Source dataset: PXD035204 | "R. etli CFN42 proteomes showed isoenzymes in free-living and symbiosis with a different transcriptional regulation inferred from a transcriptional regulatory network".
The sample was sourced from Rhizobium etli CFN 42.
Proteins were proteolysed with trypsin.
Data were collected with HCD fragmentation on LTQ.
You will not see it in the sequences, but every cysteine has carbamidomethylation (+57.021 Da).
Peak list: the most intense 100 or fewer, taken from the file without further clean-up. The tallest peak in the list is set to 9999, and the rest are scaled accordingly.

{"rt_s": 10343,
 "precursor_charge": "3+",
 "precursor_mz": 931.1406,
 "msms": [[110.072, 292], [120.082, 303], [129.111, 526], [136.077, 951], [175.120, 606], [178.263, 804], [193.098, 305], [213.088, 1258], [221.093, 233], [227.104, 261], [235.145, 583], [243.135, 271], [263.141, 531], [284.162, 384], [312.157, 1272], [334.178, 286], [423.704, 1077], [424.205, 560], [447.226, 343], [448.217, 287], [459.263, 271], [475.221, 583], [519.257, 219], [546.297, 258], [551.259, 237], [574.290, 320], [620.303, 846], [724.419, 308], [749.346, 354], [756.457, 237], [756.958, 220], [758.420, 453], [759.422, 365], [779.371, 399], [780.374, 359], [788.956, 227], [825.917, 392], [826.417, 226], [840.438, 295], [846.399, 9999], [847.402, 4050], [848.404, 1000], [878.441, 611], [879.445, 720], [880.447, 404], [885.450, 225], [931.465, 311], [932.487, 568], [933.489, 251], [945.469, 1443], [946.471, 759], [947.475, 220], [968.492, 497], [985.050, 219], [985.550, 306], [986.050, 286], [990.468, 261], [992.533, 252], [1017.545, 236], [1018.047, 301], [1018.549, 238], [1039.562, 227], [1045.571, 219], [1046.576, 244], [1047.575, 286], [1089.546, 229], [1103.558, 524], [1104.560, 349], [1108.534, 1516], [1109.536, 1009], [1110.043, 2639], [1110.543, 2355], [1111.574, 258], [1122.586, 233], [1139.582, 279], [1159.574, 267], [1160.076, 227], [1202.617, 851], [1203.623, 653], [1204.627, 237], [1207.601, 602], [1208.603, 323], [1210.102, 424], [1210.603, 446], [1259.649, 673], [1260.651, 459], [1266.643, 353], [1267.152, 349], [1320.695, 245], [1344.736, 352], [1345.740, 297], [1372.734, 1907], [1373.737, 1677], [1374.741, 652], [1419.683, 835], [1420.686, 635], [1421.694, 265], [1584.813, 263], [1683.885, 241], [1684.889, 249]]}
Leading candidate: GYLESVGFHLVGLPDVYVPETAGSER - 99%
Molecular formula: C127H191N31O40; Calculated mass: 2790.3865 Da; Precursor error: +4.8 ppm; Share of listed intensity explained: 68%; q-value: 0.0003; Taxon: Rhizobium etli; Precursor neutral mass: 2790.400 Da; Order not fixed by the main ion series: G1-Y2, E4-H9, P14-D15, G23-E25
Identified fragments: 110.072: immonium H | 120.082: immonium F | 136.077: immonium Y | 175.120: y1 | 193.098: a2 | 213.088: int. PD | 221.093: b2 | 227.104: int. PE | 235.145: int. VY-CO | 243.135: int. LE | 263.141: int. VY | 312.157: int. PDV | 334.178: b3 | 423.704: y8++ | 424.205: y8++ isotope | 448.217: y4 | 459.263: int. VYVP | 475.221: int. PDVY | 519.257: y5 | 574.290: int. PDVYV | 620.303: y6 | 749.346: y7 | 846.399: y8 | 847.402: y8 isotope | 848.404: y8 2nd isotope | 945.469: y9 | 946.471: y9 isotope | 947.475: y9 2nd isotope | 990.468: b9 | 1103.558: b10 | 1104.560: b10 isotope | 1108.534: y10 | 1109.536: y10 isotope | 1202.617: b11 | 1203.623: b11 isotope | 1204.627: b11 2nd isotope | 1207.601: y11 | 1208.603: y11 isotope | 1259.649: b12 | 1260.651: b12 isotope | 1344.736: a13 | 1345.740: a13 isotope | 1372.734: b13 | 1373.737: b13 isotope | 1374.741: b13 2nd isotope | 1419.683: y13 | 1420.686: y13 isotope | 1421.694: y13 2nd isotope | 1584.813: b15 | 1683.885: b16 | 1684.889: b16 isotope